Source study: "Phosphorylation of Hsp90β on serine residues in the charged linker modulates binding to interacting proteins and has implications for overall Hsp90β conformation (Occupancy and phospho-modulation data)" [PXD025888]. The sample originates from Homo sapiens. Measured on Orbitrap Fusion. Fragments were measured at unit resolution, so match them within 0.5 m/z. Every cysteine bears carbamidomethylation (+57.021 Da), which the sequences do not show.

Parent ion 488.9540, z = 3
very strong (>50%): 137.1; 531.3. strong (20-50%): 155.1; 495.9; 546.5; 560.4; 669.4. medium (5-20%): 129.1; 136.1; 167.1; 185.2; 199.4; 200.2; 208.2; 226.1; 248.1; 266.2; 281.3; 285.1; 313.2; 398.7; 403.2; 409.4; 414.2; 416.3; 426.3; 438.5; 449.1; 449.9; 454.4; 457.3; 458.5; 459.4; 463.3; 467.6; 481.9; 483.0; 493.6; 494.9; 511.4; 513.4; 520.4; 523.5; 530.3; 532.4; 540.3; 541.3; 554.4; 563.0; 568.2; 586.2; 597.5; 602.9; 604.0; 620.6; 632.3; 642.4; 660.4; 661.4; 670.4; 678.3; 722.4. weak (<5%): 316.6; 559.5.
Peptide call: R(+10.01)K(+8.01)LDEK(+8.01)ENLSAK(+8.01) [confident, 99%]
Chemical formula: C36[13C]24H107N9[15N]10O21
Calculated mass: 1463.8398 Da
Precursor mass error: +0.3 ppm
Share of listed intensity explained: 49%
Cleavages seen: 9 of 11
Species: Homo sapiens
Measured neutral mass: 1463.840 Da
Order not shown by the fragments: R1-L3
What each peak is:
y1	155.1
y2	226.1
y3	313.2
y4	426.3
y5	540.3
y6	669.4
y7^2	403.2
b3	416.3
b4	531.3
b5	660.4
b6^2	398.7
b7^2	463.3
b8^2	520.4
y1-H2O	137.1
b4-H2O	513.4
b5-H2O	642.4
b7-H2O^2	454.4
parent-H2O^3	483.0
b4 13C	532.4
b5 13C	661.4
y6 13C	670.4